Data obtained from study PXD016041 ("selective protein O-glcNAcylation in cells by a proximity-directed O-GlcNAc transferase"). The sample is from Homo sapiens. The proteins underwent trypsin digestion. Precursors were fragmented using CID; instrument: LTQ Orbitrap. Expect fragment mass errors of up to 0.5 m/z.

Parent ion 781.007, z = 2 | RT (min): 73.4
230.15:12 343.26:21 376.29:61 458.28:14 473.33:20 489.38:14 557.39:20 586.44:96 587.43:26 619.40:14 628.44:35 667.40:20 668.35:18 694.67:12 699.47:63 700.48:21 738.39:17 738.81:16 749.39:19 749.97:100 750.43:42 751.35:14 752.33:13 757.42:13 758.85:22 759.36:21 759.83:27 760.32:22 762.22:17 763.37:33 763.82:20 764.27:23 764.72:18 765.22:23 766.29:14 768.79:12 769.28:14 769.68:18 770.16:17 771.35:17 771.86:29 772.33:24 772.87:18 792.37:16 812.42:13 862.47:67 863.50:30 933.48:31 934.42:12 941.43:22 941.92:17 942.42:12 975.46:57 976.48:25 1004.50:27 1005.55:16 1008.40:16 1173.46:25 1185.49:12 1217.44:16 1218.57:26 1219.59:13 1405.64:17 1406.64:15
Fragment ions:
b1 343.26
y1 376.29
y2 489.38
b3 557.39
y3 586.44
y3 isotope 587.43
b4 628.44
y4 or b5 699.47
p-H2O 2+ 771.86
y5 862.47
y5 isotope 863.50
y6 933.48
y6 isotope 934.42
b7 975.46
b7 isotope 976.48
y7 1004.50
y7 isotope 1005.55
y9 1218.57
y9 isotope 1219.59
Best match: [TMT6plex]-ITIAAYLPLK[TMT6plex] 99%
Calculated monoisotopic mass: 1560.0056 Da; Bond coverage: 7 of 9